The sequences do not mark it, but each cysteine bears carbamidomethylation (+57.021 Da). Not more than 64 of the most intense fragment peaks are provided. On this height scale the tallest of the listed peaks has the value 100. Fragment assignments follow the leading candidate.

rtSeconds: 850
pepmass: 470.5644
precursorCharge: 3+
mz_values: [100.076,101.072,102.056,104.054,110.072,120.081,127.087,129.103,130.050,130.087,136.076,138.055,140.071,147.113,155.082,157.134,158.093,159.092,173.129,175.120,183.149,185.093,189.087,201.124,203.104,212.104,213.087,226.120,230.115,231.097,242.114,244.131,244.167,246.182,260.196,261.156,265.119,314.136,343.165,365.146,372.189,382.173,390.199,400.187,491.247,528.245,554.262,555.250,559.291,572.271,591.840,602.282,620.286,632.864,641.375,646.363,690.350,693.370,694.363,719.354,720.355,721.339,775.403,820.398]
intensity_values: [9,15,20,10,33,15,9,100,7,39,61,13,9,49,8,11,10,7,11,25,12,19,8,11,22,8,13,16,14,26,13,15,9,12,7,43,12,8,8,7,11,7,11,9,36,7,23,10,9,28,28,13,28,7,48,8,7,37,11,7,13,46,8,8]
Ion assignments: 147.113 y1 +K, 261.156 y2 +N, 390.199 y3 +E, 491.247 y4 +T, 620.286 y5 +E, 721.339 y6 +T, 230.115 b2 +QT, 129.103 y1-H2O, 130.087 y1-NH3, 244.131 y2-NH3, 372.189 y3-H2O, 602.282 y5-H2O, 212.104 b2-H2O, 213.087 b2-NH3, 314.136 b3-NH3, 400.187 b4-H2O, 572.271 b6-H2O, 101.072 a1, 102.056 Imm-E
What it could be:
- QTTSATVTETENK (99%)
Elemental formula: C56H96N16O26
Theoretical neutral mass: 1408.6682 Da
Precursor neutral mass: 1408.671 Da

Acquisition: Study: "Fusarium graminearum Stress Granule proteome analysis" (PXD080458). In terms of species, the sample is from Fusarium graminearum. The sample: extract: stress granule-enriched fraction. The digest was prepared with trypsin. The spectra were recorded on Q Exactive.